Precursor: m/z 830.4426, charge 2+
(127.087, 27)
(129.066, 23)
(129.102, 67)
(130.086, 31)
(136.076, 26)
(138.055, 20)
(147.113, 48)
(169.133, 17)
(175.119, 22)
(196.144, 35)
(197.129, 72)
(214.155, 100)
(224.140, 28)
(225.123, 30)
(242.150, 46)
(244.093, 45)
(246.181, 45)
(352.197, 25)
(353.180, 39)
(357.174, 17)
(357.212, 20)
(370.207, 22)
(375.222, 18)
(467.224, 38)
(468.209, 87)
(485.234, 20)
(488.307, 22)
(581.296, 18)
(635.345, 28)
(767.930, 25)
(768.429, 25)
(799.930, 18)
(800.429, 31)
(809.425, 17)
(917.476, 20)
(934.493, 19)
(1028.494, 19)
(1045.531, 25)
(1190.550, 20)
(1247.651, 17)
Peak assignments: 147.113 is y1 | 246.181 is y2 | 375.222 is y3 | 488.307 is y4 | 635.345 is y5 | 934.493 is y7 | 242.150 is b2 | 370.207 is b3 | 485.234 is b4 | 129.102 is y1-H2O | 130.086 is y1-NH3 | 357.212 is y3-H2O | 917.476 is y7-NH3 | 1045.531 is y8-NH3 | 224.140 is b2-H2O | 225.123 is b2-NH3 | 352.197 is b3-H2O | 353.180 is b3-NH3 | 467.224 is b4-H2O | 468.209 is b4-NH3 | 581.296 is b5-NH3 | 214.155 is a2 | 244.093 is int QD | 357.174 is int IQD
Interpretation: QIQDLQQK[Carbamyl]M[Oxidation]IEVK
Posterior probability: 90%
Modifications: carbamylation on K8 and oxidation on M9 | Theoretical neutral mass: 1658.8662 Da | Matched intensity: 67% | Bonds covered: 9 of 12 | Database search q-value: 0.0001 | Source protein: Myosin motor domain-containing protein (DPMN_026642, A0A9D4RDQ0) | Protein's organism: Dreissena polymorpha

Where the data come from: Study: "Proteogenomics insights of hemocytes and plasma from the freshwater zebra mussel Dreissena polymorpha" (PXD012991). The analysed material came from Dreissena polymorpha. For digestion, trypsin was used. Analysis was carried out on Q Exactive.